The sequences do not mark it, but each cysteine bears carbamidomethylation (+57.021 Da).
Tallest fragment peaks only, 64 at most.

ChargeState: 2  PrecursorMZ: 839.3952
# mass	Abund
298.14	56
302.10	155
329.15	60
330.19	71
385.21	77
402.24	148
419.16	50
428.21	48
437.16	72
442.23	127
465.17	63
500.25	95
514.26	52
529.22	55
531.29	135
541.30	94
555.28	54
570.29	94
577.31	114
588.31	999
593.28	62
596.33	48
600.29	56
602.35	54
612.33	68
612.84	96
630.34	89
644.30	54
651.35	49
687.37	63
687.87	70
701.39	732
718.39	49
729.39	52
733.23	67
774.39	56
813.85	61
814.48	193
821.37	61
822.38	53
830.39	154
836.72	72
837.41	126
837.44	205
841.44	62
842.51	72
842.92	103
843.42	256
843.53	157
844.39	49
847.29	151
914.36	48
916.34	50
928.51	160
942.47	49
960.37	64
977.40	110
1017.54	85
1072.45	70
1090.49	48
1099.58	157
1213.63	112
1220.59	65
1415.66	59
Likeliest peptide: ADDYNGNNIIGENLR
Estimated probability: 0.99
Chemical formula: C69H108N22O27
Monoisotopic mass: 1676.7754 Da
Error: +0.3 ppm
Bonds covered: 9 of 14
Order not shown by the fragments: A1-D3, G6-N7, N13-R15
Matched peaks:
302.10  b_3
402.24  y_3
465.17  b_4
514.26  y_4-NH3
531.29  y_4
541.30  y_10-H2O++
570.29  y_5-H2O
588.31  y_5
701.39  y_6
733.23  b_7-NH3
814.48  y_7
830.39  precursor-H2O++
847.29  b_8-NH3
928.51  y_8
960.37  b_9-NH3
977.40  b_9
1090.49  b_10
1099.58  y_10
1213.63  y_11

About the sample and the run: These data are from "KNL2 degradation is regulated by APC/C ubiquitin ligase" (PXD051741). Source organism: Arabidopsis thaliana. Conditions of this sample: extract: IgG bead affinity purification, in-gel tryptic digest. Enzyme: trypsin. The peptides were measured on maXis.